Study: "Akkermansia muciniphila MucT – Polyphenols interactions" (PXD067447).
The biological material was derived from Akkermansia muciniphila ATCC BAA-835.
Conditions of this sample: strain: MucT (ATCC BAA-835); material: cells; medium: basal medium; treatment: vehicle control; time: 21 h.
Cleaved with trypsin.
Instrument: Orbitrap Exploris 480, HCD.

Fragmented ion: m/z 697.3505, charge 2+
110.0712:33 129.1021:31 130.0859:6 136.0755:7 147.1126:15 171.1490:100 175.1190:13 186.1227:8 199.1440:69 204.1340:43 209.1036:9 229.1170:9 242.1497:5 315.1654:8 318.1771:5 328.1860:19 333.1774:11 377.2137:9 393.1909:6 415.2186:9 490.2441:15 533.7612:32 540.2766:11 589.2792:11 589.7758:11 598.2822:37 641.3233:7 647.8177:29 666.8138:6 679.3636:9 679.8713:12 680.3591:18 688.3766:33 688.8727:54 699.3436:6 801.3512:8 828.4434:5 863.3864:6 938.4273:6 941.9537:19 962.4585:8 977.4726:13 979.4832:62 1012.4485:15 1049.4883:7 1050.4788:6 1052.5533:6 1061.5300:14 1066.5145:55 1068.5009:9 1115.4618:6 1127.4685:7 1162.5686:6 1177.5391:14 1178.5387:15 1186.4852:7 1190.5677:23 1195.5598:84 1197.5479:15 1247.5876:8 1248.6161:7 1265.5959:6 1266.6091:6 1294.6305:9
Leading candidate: VVESPYRTEEGK
Reliability: almost certain
Not ruled out: none
Modified residues: none | Molecular formula: C60H96N16O22 | Calculated monoisotopic mass: 1392.6885 Da | Mass error: -1.5 ppm | Bond coverage: 7 of 11 | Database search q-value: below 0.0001 | Protein: ATP-dependent zinc metalloprotease FtsH (ftsH, B2UMY1) | Position in protein: 130-141 | Organism: Akkermansia muciniphila | Order taken from the database: P5-E9
Ion assignments:
a_2 171.1490
y_10 1195.5598
b_2 199.1440
y_8 979.4832
y_9 1066.5145
y_2 204.1340
y_10++ 598.2822
y_9++ 533.7612
y_1-H2O 129.1021
y_11++ 647.8177
b_10 1190.5677
b_3 328.1860
y_8++ 490.2441
y_1 147.1126
y_10-NH3 1178.5387
y_10-H2O 1177.5391
b_9 1061.5300
y_10-H2O++ M+1 589.7758
y_3 333.1774
y_10-H2O++ 589.2792
int(VE) 229.1170
y_11 1294.6305
b_4 415.2186
b_11 1247.5876
y_8-NH3 962.4585
y_3-H2O 315.1654
y_2-H2O 186.1227
y_9-NH3 1049.4883
Imm-Y 136.0755
y_1-NH3 130.0859
a_10 1162.5686